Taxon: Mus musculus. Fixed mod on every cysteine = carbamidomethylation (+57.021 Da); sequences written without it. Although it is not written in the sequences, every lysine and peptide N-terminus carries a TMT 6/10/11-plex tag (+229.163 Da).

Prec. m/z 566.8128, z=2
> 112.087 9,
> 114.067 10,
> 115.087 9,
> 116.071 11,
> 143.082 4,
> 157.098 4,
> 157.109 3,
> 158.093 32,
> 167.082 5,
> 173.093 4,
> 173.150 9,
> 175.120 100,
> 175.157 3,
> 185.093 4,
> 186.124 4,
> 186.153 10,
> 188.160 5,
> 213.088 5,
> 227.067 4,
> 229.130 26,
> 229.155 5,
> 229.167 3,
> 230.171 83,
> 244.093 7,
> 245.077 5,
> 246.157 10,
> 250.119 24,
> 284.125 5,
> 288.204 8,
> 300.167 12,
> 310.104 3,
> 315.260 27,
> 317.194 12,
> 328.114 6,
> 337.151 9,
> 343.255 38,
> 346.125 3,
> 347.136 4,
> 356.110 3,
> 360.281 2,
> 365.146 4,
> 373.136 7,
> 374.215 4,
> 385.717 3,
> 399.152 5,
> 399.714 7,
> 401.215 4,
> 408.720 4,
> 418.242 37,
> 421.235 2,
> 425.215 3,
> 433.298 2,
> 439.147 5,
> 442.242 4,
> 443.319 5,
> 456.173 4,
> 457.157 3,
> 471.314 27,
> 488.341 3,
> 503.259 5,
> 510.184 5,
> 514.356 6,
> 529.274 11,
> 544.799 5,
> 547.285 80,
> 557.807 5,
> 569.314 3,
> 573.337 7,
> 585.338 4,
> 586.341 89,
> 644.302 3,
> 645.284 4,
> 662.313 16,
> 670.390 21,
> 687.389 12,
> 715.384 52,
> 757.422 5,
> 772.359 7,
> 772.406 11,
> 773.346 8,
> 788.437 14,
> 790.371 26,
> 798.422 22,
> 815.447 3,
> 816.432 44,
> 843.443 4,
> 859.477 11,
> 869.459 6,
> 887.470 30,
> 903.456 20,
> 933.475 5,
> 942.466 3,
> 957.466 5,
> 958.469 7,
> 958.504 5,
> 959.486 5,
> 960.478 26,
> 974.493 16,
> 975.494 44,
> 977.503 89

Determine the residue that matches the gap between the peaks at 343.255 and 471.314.
For a gap of 128.059, the match is glutamine (Q), with residue mass 128.059.

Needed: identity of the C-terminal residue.
Arginine (R).

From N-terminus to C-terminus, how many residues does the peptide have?
It has 8 residues.

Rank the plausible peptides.
LQN[Deamidated]ETAAR
Est. probability: 99%

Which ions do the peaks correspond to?
y1 (175.120) | b3 (586.341) | intact tag (230.171) | y5 (547.285) | b4 (715.384) | b5 (816.432) | b1 (343.255) | y4 (418.242) | y1-NH3 (158.093) | b6 (887.470) | b2 (471.314) | a1 (315.260) | y2-NH3 (229.130) | y7 (790.371) | b5-H2O (798.422) | y6 (662.313) | a5 (788.437) | a4 (687.389) | y3-NH3 (300.167) | y3 (317.194) | y5-H2O (529.274) | a6 (859.477) | y2 (246.157) | imm(R-NH3) (112.087) | internal-AA-CO (115.087) | y7-NH3 (773.346) | internal-QN[Deamidated] (244.093) | y7-H2O (772.359) | internal-QN[Deamidated]E (373.136) | b6-H2O (869.459) | internal-N[Deamidated]ET-H2O (328.114) | a2 (443.319) | internal-N[Deamidated]E (245.077) | b7 (958.504) | precursor-H2O++ (557.807) | y4-NH3 (401.215) | y6-NH3 (645.284) | internal-TA (173.093) | internal-AA (143.082) | internal-N[Deamidated]E-H2O (227.067) | y1-H2O (157.109) | b3-NH3 (569.314) | y6-H2O (644.302) | internal-N[Deamidated]ET (346.125)

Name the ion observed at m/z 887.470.
The m/z 887.470 peak is b6, meaning the first 6 residues (LQNETA), charge 1+.

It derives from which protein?
Ectonucleoside triphosphate diphosphohydrolase 3 (Entpd3, Q8BFW6), residues 147 to 154.

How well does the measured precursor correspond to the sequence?
The computed m/z is 566.8116; the error is therefore +2.1 ppm.